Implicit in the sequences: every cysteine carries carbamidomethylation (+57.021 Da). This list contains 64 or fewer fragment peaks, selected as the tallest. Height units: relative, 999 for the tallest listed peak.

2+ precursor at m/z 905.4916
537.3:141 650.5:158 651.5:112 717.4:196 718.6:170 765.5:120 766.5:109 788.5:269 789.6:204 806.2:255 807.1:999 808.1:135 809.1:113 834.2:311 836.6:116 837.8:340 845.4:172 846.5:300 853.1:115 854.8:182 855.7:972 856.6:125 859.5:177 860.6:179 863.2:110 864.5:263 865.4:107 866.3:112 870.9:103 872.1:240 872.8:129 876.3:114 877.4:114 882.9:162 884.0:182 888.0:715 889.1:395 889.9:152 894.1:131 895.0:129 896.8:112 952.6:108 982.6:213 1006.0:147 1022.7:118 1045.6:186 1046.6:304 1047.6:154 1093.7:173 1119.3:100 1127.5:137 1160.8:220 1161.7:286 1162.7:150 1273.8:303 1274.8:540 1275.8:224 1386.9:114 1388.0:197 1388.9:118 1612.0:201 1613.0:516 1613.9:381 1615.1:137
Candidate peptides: {"TPPGAILDWAAGALESLK": 0.99}
Modified residues: none | Chemical formula: C83H132N20O25 | Calculated mass: 1808.9672 Da | Error: +0.8 ppm | Bond coverage: 8 of 17 | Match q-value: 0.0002 | Protein match: S1 motif domain-containing protein (CHLRE_09g403182v5, A0A2K3DF59) | Neutral mass: 1808.969 Da
Fragment annotation:
537.3 141 b6
650.5 158 b7
651.5 112 n/a
717.4 196 y7
718.6 170 n/a
765.5 120 b8
766.5 109 n/a
788.5 269 y8
789.6 204 n/a
806.2 255 n/a
807.1 999 n/a
808.1 135 n/a
809.1 113 n/a
834.2 311 n/a
836.6 116 n/a
837.8 340 n/a
845.4 172 n/a
846.5 300 n/a
853.1 115 n/a
854.8 182 n/a
855.7 972 n/a
856.6 125 n/a
859.5 177 y9
860.6 179 n/a
863.2 110 n/a
864.5 263 n/a
865.4 107 n/a
866.3 112 n/a
870.9 103 n/a
872.1 240 n/a
872.8 129 n/a
876.3 114 n/a
877.4 114 n/a
882.9 162 n/a
884.0 182 n/a
888.0 715 n/a
889.1 395 n/a
889.9 152 n/a
894.1 131 n/a
895.0 129 n/a
896.8 112 parent-H2O++
952.6 108 n/a
982.6 213 n/a
1006.0 147 n/a
1022.7 118 b10
1045.6 186 y10
1046.6 304 n/a
1047.6 154 n/a
1093.7 173 b11
1119.3 100 n/a
1127.5 137 n/a
1160.8 220 y11
1161.7 286 n/a
1162.7 150 n/a
1273.8 303 y12
1274.8 540 n/a
1275.8 224 n/a
1386.9 114 y13
1388.0 197 n/a
1388.9 118 n/a
1612.0 201 y16
1613.0 516 n/a
1613.9 381 n/a
1615.1 137 n/a

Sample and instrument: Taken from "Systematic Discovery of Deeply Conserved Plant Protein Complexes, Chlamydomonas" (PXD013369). The sample was taken from Chlamydomonas reinhardtii. Experimental condition: run type: fraction series; strain: UTEX 2337 (cell wall-less); material: whole cells; extract: nuclear extract (CelLytic PN kit); method: size exclusion fractionation (BioSep-SEC-s4000), Orbitrap Fusion; fraction: 27. The digestion used trypsin. Fragment m/z values are accurate only to about 0.5.